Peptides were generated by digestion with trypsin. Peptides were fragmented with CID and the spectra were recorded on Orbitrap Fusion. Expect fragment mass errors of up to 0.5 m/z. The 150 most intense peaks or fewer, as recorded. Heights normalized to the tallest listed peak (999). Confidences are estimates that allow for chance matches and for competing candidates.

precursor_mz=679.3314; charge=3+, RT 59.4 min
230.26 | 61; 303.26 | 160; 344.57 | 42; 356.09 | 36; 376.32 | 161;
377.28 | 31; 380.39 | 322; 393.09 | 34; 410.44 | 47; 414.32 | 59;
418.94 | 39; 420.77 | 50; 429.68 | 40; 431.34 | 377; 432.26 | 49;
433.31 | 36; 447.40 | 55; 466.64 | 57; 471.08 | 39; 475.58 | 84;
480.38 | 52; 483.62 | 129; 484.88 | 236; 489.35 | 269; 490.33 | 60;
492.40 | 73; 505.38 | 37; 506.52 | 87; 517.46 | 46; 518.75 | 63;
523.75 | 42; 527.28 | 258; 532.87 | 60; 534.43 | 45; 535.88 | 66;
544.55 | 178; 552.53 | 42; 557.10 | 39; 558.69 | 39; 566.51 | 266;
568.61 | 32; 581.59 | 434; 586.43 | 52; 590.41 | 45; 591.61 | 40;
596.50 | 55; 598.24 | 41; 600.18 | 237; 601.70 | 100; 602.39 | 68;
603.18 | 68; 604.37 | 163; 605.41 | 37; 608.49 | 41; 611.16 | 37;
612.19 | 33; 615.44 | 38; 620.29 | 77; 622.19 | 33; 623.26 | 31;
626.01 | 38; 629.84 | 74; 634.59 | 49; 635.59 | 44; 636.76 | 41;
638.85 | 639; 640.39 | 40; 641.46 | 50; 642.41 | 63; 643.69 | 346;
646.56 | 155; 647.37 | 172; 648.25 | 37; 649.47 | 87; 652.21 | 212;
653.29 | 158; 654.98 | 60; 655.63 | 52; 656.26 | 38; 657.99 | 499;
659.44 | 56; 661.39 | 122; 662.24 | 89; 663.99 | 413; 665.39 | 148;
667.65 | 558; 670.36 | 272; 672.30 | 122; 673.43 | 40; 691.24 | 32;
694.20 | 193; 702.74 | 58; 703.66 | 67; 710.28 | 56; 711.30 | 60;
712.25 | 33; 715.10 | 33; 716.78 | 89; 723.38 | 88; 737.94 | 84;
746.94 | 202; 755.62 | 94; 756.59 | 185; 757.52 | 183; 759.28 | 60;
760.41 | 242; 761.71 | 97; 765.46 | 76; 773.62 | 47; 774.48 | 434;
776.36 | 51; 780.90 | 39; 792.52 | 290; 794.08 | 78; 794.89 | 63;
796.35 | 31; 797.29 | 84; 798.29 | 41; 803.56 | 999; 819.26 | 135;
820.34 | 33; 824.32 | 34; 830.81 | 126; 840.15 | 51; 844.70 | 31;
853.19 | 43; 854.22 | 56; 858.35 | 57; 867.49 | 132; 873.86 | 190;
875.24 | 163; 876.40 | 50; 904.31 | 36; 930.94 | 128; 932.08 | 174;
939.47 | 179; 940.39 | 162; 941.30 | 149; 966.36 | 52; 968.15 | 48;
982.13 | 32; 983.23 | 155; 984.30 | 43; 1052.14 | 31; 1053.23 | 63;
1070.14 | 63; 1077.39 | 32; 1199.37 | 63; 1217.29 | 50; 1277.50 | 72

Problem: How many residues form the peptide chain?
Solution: 15 amino acid residues.

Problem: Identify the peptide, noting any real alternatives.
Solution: (+229.16)-YIM(+15.99)GSGESFM(+15.99)QLQQR
Posterior probability: 0.99

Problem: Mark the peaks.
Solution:
  303.26 y2
  431.34 y3
  432.26 y3 M+1
  483.62 y7²⁺ or b7-H2O²⁺
  506.52 b2
  527.28 y8²⁺ or y4-NH3
  544.55 y4
  663.99 y11²⁺
  672.30 y5
  673.43 y5 M+1
  710.28 b4
  737.94 b11-H2O²⁺
  746.94 b11²⁺
  797.29 b5
  798.29 b5 M+1
  803.56 b12²⁺
  819.26 y6
  820.34 y6 M+1
  867.49 b13²⁺

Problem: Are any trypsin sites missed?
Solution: Zero missed sites.

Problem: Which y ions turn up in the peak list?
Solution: y2, y3, y4, y5, y6 and y11.